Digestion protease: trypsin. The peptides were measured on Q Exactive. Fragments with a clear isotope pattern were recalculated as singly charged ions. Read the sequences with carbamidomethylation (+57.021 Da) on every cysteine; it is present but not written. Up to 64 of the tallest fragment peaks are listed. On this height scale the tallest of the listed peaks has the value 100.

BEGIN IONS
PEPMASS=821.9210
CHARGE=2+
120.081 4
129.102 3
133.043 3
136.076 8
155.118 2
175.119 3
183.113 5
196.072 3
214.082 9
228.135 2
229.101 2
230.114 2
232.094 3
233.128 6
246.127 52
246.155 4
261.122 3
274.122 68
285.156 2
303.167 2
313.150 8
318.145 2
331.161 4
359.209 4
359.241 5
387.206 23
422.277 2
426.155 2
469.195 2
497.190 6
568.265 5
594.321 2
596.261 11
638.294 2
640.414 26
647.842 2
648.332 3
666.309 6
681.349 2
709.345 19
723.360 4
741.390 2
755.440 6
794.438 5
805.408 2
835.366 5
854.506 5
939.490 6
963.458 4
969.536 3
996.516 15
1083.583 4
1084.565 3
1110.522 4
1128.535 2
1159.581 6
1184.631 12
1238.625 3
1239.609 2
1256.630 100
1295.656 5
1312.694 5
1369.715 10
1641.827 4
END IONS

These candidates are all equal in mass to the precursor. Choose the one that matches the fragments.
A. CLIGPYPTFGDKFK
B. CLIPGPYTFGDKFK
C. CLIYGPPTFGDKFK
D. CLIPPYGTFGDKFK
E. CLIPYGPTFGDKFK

Pick E, CLIPYGPTFGDKFK.

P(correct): 0.99
Annotation: 422.277: y3 | 594.321: y5 | 741.390: y6 | 939.490: y8 | 996.516: y9 | 1159.581: y10 | 1256.630: y11 | 1369.715: y12 | 274.122: b2 | 387.206: b3 | 129.102: y1-H2O | 1238.625: y11-H2O | 1239.609: y11-NH3 | 133.043: a1 | 246.127: a2 | 359.209: a3 | 233.128: int PY-CO | 261.122: int PY | 318.145: int PYG | 120.081: F immonium | 136.076: Y immonium